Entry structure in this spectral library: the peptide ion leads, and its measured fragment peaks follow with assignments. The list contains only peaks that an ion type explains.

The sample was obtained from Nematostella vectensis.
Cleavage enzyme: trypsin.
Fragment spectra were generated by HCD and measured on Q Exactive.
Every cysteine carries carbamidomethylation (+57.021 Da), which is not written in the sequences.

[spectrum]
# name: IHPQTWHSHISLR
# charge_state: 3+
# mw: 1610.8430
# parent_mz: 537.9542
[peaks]
mass=159.091, height=103 <Imm-W>
mass=175.119, height=91 <y1>
mass=198.123, height=56 <int PQ-CO>
mass=201.123, height=170 <int IS>
mass=223.155, height=212 <a2>
mass=226.118, height=170 <int PQ>
mass=251.150, height=722 <b2>
mass=327.165, height=133 <int PQT>
mass=356.707, height=25 <y6++>
mass=375.236, height=75 <y3>
mass=416.233, height=23 <y7-H2O++>
mass=425.237, height=58 <y7++>
mass=454.573, height=61 <y11+++>
mass=488.316, height=61 <y4>
mass=500.262, height=115 <y12+++>
mass=559.794, height=63 <y9-H2O++>
mass=568.800, height=69 <y9++>
mass=610.307, height=70 <b10-H2O++>
mass=623.825, height=60 <y10-H2O++>
mass=624.316, height=62 <y10-NH3++>
mass=625.381, height=57 <y5>
mass=632.829, height=50 <y10++>
mass=650.305, height=51 <int PQTWH>
mass=672.352, height=95 <y11-H2O++>
mass=681.356, height=1000 <y11++>
mass=712.410, height=169 <y6>
mass=849.463, height=164 <y7>
mass=1035.540, height=58 <y8>
mass=1136.591, height=115 <y9>
P(correct): 0.99